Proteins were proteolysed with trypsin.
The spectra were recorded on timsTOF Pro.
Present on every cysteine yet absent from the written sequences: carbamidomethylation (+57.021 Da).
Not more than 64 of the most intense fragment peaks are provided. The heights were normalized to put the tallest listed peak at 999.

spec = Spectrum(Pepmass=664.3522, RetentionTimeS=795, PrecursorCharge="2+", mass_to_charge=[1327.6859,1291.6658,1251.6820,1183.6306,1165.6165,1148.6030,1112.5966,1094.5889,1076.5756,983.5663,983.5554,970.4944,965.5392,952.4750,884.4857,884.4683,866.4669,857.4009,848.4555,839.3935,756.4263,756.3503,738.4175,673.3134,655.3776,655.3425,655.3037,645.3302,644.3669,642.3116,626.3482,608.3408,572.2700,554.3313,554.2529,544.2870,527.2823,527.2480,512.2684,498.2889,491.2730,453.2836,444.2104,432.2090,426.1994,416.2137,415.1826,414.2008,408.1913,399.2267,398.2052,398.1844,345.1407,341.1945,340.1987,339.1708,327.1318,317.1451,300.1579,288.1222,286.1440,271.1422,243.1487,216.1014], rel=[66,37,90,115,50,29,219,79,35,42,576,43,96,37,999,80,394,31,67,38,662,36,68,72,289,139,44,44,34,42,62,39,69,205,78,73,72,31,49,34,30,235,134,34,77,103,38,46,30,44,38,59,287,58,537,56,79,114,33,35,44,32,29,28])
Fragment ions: no assignments
Candidates, best first: unassigned
Measured neutral mass: 1326.690 Da